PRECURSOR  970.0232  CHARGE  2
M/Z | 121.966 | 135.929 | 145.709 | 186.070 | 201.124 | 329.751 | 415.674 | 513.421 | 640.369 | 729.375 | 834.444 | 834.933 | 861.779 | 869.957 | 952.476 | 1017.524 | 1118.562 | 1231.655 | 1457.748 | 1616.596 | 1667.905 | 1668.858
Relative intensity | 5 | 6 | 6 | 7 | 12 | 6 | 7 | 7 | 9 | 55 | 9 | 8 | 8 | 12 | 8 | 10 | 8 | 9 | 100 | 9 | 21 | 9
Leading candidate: TVAPLPELTKEDEDLLR
Confidence: fairly high
Mass error: +0.5 ppm
Matched intensity: 71%
Bond coverage: 6 of 16
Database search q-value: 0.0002
Order taken from the database: T1-V2, P4-L5, P6-E7, K10-R17
Interpreted peaks:
y(8)+ 1017.524
y(9)+ 1118.562
y(10)+ 1231.655
y(12)+ 1457.748
y(12)++ 729.375
y(14)+ 1667.905
y(14)++ 834.444
y(15)++ 869.957
b(2)+ 201.124

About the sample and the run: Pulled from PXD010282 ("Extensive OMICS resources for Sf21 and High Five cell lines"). Organisms in this study: Spodoptera frugiperda and Trichoplusia ni. Sample details: strain: High Five; material: cells; extract: tryptic peptides, high pH reversed-phase prefractionated; method: MaxQuant Andromeda peak list, HCD FTMS. enzyme=trypsin. Multiply charged fragments may be listed at their singly charged m/z, since the data were charge-deconvoluted.